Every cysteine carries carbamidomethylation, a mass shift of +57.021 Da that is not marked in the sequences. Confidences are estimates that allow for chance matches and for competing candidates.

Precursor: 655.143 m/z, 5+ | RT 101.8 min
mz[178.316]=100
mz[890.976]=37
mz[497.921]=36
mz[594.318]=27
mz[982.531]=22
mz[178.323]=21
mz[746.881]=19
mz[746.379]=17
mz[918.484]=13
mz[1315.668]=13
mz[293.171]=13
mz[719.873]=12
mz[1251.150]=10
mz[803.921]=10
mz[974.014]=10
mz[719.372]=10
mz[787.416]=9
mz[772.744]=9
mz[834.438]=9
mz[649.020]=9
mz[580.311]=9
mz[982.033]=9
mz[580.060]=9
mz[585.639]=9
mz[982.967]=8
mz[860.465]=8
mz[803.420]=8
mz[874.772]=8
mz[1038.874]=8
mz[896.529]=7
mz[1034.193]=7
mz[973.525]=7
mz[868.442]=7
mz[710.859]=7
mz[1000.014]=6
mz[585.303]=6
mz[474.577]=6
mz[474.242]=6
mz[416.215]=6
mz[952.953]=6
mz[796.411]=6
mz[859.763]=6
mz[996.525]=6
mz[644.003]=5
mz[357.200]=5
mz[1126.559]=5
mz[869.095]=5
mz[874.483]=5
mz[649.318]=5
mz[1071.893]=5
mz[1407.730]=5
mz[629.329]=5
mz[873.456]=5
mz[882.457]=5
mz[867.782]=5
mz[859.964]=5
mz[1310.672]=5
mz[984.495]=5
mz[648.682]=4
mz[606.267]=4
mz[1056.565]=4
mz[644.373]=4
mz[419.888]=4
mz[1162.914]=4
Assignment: RHPHVFPTGDLYAPLDIPQLSEEQVKER, 90%
Mods: none; Chemical formula: C147H227N41O44; Cleavages seen: 11 of 27; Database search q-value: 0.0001; Observed mass: 3270.679 Da
Assignments:
mz[178.316]=100 "?"
mz[890.976]=37 "y15^2"
mz[497.921]=36 "b13^3"
mz[594.318]=27 "y15^3"
mz[982.531]=22 "?"
mz[178.323]=21 "?"
mz[746.881]=19 "b13^2 isotope"
mz[746.379]=17 "b13^2"
mz[918.484]=13 "z16^2"
mz[1315.668]=13 "c23^2"
mz[293.171]=13 "?"
mz[719.873]=12 "y12-NH3^2"
mz[1251.150]=10 "c22^2"
mz[803.921]=10 "c14^2 isotope"
mz[974.014]=10 "c17^2"
mz[719.372]=10 "c12^2"
mz[787.416]=9 "?"
mz[772.744]=9 "?"
mz[834.438]=9 "z14^2"
mz[649.020]=9 "?"
mz[580.311]=9 "?"
mz[982.033]=9 "?"
mz[580.060]=9 "?"
mz[585.639]=9 "?"
mz[982.967]=8 "?"
mz[860.465]=8 "c15^2 isotope"
mz[803.420]=8 "c14^2"
mz[874.772]=8 "?"
mz[1038.874]=8 "c27^3"
mz[896.529]=7 "?"
mz[1034.193]=7 "?"
mz[973.525]=7 "?"
mz[868.442]=7 "?"
mz[710.859]=7 "b12^2"
mz[1000.014]=6 "z17^2"
mz[585.303]=6 "?"
mz[474.577]=6 "b12^3 isotope"
mz[474.242]=6 "b12^3"
mz[416.215]=6 "?"
mz[952.953]=6 "?"
mz[796.411]=6 "?"
mz[859.763]=6 "?"
mz[996.525]=6 "?"
mz[644.003]=5 "b17^3"
mz[357.200]=5 "?"
mz[1126.559]=5 "b10-H2O"
mz[869.095]=5 "?"
mz[874.483]=5 "?"
mz[649.318]=5 "?"
mz[1071.893]=5 "?"
mz[1407.730]=5 "?"
mz[629.329]=5 "b11^2"
mz[873.456]=5 "?"
mz[882.457]=5 "y23^3"
mz[867.782]=5 "?"
mz[859.964]=5 "c15^2"
mz[1310.672]=5 "?"
mz[984.495]=5 "?"
mz[648.682]=4 "?"
mz[606.267]=4 "?"
mz[1056.565]=4 "z18^2"
mz[644.373]=4 "c5"
mz[419.888]=4 "b11^3"
mz[1162.914]=4 "?"

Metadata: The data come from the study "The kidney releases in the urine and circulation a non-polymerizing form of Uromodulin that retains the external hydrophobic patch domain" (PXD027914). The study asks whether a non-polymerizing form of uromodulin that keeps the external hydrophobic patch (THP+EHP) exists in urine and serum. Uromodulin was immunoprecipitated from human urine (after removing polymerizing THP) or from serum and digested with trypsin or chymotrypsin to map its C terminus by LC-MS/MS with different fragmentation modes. The sample: organism: Homo sapiens; method: Orbitrap Fusion Lumos, trypsin digest, EThcD. The proteins underwent trypsin digestion. Fragmentation technique: EThcD.